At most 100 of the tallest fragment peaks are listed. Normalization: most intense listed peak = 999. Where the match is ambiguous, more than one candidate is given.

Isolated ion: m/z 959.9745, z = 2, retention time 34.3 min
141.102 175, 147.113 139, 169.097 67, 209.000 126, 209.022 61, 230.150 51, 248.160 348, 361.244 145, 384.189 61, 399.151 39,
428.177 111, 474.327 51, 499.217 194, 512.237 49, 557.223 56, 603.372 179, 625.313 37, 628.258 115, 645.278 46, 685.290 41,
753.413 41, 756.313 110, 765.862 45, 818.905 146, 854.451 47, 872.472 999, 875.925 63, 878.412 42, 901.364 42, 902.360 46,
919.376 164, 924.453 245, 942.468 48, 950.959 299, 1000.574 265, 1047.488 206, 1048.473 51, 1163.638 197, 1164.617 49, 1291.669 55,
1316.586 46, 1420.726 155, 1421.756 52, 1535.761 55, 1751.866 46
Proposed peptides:
#1 APNTDEQYKPGDELLTK, probability 0.99
Molecular formula: C83H131N21O31; Calculated monoisotopic mass: 1917.9320 Da; Matched intensity: 88%; Cleavages seen: 14 of 16; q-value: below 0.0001; Precursor neutral mass: 1917.934 Da; Stretches of unproven order: P10-D12
Interpreted peaks: a2 (141.102), y1 (147.113), b2 (169.097), y2-H2O (230.150), y2 (248.160), y3 (361.244), b4 (384.189), internal-PGDE (399.151), internal-PNTD (428.177), y4 (474.327), b5 (499.217), internal-PGDEL (512.237), internal-PNTDE (557.223), y5 (603.372), b6 (628.258), b7 (756.313), y14(2+) (818.905), y8-H2O (854.451), y8 (872.472), y15(2+) (875.925), b16-NH3(2+) (878.412), b8-H2O (901.364), b8-NH3 (902.360), b8 (919.376), y16(2+) (924.453), prec-H2O(2+) (950.959), y9 (1000.574), b9 (1047.488), y10 (1163.638), b12 (1316.586), y12 (1420.726), y13 (1535.761)

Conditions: The specimen is from Amycolatopsis mediterranei S699. Conditions of this sample: material: cells. The sample was digested using trypsin. Analysis was carried out on Q Exactive.